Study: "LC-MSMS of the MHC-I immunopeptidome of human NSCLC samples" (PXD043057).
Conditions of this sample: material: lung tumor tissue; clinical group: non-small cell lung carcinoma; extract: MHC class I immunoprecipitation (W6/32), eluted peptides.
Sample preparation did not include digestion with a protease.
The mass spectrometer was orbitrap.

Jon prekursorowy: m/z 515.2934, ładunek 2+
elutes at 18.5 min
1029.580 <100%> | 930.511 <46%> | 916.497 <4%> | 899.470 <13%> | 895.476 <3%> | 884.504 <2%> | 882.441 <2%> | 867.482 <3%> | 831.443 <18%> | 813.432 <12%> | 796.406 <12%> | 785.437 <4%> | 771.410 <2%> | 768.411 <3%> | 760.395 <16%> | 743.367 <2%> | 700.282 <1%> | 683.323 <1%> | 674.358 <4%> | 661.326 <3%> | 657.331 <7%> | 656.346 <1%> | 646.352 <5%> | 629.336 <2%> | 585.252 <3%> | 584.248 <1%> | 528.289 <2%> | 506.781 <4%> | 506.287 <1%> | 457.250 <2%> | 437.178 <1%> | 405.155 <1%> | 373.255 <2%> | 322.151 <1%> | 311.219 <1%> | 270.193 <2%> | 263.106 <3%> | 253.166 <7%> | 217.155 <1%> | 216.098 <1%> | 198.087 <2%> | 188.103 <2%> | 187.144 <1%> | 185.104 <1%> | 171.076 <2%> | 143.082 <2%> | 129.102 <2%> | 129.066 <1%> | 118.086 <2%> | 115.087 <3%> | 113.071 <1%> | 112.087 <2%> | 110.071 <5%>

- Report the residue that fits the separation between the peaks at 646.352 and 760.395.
  They sit 114.043 apart, and that matches asparagine (N) (residue mass 114.043).

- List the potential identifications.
  IRNGSERVV (confidence 99%)

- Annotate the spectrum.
  - immonium R-17, 112.087
- y1, 118.086
- y2, 217.155
- b2-17, 253.166
- b2, 270.193
- y3, 373.255
- precursor-18(2+), 506.287
- precursor-17(2+), 506.781
- b5, 528.289
- a6, 629.336
- y6, 646.352
- b6, 657.331
- y7-17, 743.367
- y7, 760.395
- a7, 785.437
- b7-17, 796.406
- b7, 813.432
- b8-17, 895.476
- y8-17, 899.470
- y8, 916.497
- precursor, 1029.580

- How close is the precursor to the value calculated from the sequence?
  A theoretical m/z of 515.2936 puts the error at -0.4 ppm.

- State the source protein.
  Clathrin interactor 1 (CLINT1, Q14677), residues 90 to 98.

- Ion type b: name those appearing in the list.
  b2, b5, b6 and b7.